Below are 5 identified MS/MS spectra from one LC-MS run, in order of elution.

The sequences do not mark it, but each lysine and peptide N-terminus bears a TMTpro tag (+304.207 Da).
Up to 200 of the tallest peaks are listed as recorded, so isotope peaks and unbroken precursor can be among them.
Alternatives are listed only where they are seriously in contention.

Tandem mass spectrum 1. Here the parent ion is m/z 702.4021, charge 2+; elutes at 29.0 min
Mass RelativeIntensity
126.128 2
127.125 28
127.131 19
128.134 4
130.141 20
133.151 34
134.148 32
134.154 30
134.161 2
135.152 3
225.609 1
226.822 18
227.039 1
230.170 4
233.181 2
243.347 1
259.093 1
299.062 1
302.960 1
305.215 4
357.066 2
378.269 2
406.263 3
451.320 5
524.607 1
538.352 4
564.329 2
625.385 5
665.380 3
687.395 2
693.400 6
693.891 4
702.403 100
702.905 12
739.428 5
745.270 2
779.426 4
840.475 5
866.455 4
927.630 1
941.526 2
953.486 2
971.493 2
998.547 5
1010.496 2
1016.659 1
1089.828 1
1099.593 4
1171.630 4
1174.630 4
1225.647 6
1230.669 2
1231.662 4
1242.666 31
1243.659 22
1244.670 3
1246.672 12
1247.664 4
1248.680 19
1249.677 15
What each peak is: reporter ion (126.128); reporter ion (127.125); reporter ion (127.131); reporter ion (128.134); reporter ion (130.141); reporter ion (133.151); reporter ion (134.148); reporter ion (134.154); reporter ion (134.161); reporter ion (135.152); cleaved tag (305.215); a1 (378.269); b1 (406.263); y1 (451.320); y2 (538.352); b3 (564.329); y3 (625.385); b4 (665.380); parent-18(2+) (693.400); parent-17(2+) (693.891); parent(2+) (702.403); parent(2+) isotope (702.905); y4 (739.428); b5 (779.426); y5 (840.475); b6 (866.455); y6 (941.526); b7 (953.486); y7 (998.547)
Proposed sequence: TGTTNSSK
Reliability: 99%
Other contenders: none in contention
Chemical formula: C46[13C]14H104N12[15N]4O21 | Theoretical neutral mass: 1402.7913 Da | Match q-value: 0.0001

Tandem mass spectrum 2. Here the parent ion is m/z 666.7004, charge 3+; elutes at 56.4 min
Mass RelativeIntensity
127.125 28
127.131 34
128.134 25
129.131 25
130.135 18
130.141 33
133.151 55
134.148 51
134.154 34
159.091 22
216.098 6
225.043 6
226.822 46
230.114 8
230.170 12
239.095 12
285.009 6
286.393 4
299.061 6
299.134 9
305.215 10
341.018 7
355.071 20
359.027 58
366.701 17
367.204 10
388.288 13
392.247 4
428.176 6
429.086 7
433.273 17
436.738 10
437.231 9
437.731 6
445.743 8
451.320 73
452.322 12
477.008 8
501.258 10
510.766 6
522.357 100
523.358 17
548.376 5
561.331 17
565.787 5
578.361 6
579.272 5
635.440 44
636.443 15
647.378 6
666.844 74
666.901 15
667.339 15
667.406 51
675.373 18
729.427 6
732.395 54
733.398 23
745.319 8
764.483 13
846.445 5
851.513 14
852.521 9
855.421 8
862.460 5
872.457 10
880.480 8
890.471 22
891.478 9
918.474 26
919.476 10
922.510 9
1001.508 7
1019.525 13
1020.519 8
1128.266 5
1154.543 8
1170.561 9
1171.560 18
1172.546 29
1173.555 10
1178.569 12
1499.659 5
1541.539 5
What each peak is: reporter ion (127.125); reporter ion (127.131); reporter ion (128.134); reporter ion (129.131); reporter ion (130.135); reporter ion (130.141); reporter ion (133.151); reporter ion (134.148); reporter ion (134.154); imm W (159.091); int. QS (216.098); int. TQ (230.114); cleaved tag (305.215); b1 (433.273); y1 (451.320); y1 isotope (452.322); y2 (522.357); y2 isotope (523.358); b2 (561.331); y3 (635.440); y3 isotope (636.443); a3 (647.378); b3 (675.373); b4 (732.395); b4 isotope (733.398); y4 (764.483); y5 (851.513); y5 isotope (852.521); b5 (918.474); b5 isotope (919.476); b6-18 (1001.508); b6 (1019.525)
Proposed sequence: QQNGWTQSELAK
Reliability: 99%
Other contenders: none in contention
Chemical formula: C75[13C]14H142N20[15N]4O27 | Theoretical neutral mass: 1997.0827 Da | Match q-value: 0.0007

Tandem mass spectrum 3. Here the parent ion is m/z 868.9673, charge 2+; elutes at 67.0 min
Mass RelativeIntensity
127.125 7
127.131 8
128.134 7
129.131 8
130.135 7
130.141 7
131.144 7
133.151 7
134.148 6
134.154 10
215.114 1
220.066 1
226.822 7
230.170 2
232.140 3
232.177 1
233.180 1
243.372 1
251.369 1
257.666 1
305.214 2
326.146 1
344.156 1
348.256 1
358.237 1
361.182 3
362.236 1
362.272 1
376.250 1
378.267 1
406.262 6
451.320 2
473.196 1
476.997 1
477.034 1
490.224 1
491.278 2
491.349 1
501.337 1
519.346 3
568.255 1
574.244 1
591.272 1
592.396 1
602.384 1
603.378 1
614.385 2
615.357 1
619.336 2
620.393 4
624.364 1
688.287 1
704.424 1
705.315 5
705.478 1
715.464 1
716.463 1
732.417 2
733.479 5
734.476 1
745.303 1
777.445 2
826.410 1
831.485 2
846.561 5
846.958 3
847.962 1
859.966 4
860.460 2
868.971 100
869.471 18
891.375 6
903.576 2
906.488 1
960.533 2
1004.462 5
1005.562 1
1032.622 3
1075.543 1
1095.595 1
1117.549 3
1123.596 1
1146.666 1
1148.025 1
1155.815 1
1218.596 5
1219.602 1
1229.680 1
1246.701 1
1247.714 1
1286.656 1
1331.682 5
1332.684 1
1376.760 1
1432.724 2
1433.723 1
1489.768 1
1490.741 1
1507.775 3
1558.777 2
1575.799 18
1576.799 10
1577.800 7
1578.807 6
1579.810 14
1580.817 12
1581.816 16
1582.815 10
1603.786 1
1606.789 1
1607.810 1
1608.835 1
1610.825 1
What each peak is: reporter ion (127.125); reporter ion (127.131); reporter ion (128.134); reporter ion (129.131); reporter ion (130.135); reporter ion (130.141); reporter ion (131.144); reporter ion (133.151); reporter ion (134.148); reporter ion (134.154); y2-17 (215.114); y2 (232.140); cleaved tag (305.214); y3-17 (344.156); y3 (361.182); a1 (378.267); b1 (406.262); y4-17 (473.196); y4 (490.224); a2 (491.349); b2-18 (501.337); b2 (519.346); y5-17 (574.244); y5 (591.272); a3 (592.396); b3-18 (602.384); b3 (620.393); y6-17 (688.287); y6 (705.315); a4 (705.478); b4-18 (715.464); b4-18 isotope (716.463); b4 (733.479); b4 isotope (734.476); b5 (846.561); parent-18(2+) (859.966); parent-18(2+) isotope (860.460); parent(2+) (868.971); parent(2+) isotope (869.471); y8 (891.375); b6 (903.576); y9 (1004.462); b7 (1032.622); y10 (1117.549); b8 (1146.666); y11 (1218.596); y11 isotope (1219.602); b9 (1247.714); y12 (1331.682); y12 isotope (1332.684); b10 (1376.760)
Proposed sequence: TLTLLGENTEEGR
Reliability: 99%
Other contenders: none in contention
Chemical formula: C67[13C]7H126N18[15N]2O27 | Theoretical neutral mass: 1735.9277 Da | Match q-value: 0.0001
Likely interfering peptide: ADQIVEYYK [z=2] - y1 (451.320); b2 (491.278); y2 (614.385); b3 (619.336); b4 (732.417); y3 (777.445); b5 (831.485); y4 (906.488); b6 (960.533); y5 (1005.562); b7 (1123.596); y7 (1246.701); b8 (1286.656)

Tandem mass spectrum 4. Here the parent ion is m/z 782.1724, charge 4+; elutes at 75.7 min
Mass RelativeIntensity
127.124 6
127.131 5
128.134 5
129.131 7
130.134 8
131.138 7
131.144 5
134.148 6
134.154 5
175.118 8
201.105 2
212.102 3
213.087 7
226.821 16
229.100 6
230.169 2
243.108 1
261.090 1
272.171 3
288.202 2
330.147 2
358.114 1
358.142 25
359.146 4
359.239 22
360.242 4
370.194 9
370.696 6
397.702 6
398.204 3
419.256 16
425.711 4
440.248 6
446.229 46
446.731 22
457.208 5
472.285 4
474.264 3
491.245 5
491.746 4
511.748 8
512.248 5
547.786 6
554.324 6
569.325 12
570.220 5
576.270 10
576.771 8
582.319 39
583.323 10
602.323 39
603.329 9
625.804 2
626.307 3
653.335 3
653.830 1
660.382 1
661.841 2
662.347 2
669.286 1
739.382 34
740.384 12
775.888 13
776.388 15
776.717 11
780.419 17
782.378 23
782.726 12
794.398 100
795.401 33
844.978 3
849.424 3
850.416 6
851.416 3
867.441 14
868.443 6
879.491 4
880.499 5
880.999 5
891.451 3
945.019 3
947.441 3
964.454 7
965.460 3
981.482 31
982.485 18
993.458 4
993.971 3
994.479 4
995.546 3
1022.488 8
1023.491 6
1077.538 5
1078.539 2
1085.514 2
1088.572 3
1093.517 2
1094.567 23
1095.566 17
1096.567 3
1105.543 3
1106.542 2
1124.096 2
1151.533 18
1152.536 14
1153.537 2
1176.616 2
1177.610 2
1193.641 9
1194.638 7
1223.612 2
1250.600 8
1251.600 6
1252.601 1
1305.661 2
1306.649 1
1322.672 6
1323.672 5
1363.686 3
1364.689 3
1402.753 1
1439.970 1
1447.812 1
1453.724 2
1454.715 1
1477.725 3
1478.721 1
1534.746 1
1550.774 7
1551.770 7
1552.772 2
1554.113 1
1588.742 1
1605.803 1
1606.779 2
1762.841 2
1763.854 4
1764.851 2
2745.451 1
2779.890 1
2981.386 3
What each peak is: reporter ion (127.124); reporter ion (127.131); reporter ion (128.134); reporter ion (129.131); reporter ion (130.134); reporter ion (131.138); reporter ion (131.144); reporter ion (134.148); reporter ion (134.154); y1 (175.118); y2 (272.171); y4 (472.285); b2 (569.325); y9(2+) (660.382); b4 (780.419); y12(2+) (844.978); b5 (879.491); y13(2+) (880.499); y13(2+) isotope (880.999); y14(2+) (945.019); y15(2+) (995.546); y17(2+) (1088.572); y18(2+) (1124.096); y10 (1447.812)
Proposed sequence: YTPNVADATEAQIQQATKDSIPR
Reliability: 90%
Other contenders: none in contention
Chemical formula: C123[13C]14H223N33[15N]4O45 | Theoretical neutral mass: 3124.6650 Da | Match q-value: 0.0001
Likely interfering peptide: NYPDPMEVLNQHGADALR [z=3] - y2 (288.202); y3 (359.239); y4 (474.264); b2 (582.319); y6 (602.323); y7 (739.382); b4 (794.398); y8 (867.441); b5 (891.451); y9 (981.482); b6 (1022.488); y10 (1094.567); b7 (1151.533); y11 (1193.641); b8 (1250.600); y12 (1322.672); b9 (1363.686); y13 (1453.724); b10 (1477.725); y14 (1550.774); y16 (1762.841)

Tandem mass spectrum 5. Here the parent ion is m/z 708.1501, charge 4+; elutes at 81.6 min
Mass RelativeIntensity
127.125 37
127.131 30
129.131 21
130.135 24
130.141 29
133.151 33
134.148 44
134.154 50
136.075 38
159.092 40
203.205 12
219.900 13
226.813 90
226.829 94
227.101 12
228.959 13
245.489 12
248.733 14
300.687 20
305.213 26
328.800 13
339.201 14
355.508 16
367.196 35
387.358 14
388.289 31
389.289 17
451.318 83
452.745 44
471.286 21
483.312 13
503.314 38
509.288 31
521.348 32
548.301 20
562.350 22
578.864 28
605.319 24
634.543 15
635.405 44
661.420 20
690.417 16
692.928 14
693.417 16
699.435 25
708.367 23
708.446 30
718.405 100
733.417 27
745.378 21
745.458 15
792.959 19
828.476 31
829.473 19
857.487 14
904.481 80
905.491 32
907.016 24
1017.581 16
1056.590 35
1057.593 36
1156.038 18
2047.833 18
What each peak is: reporter ion (127.125); reporter ion (127.131); reporter ion (129.131); reporter ion (130.135); reporter ion (130.141); reporter ion (133.151); reporter ion (134.148); reporter ion (134.154); imm W (159.092); cleaved tag (305.213); y1 (451.318); y4(2+) (521.348); b2 (548.301); y5(2+) (578.864); b3 (605.319); y6(2+) (635.405); y7(2+) (692.928); b4 (718.405); y9(2+) (792.959); y10(2+) (857.487); b5 (904.481); b5 isotope (905.491); y11(2+) (907.016); b6 (1017.581); y13(2+) (1056.590)
Proposed sequence: ENGLWIVEAEDIDTGKK
Reliability: 99%
Other contenders: none in contention
Chemical formula: C108[13C]21H208N24[15N]6O39 | Theoretical neutral mass: 2828.5742 Da | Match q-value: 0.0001

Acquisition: Digest: trypsin. For these measurements the instrument was Orbitrap Fusion Lumos.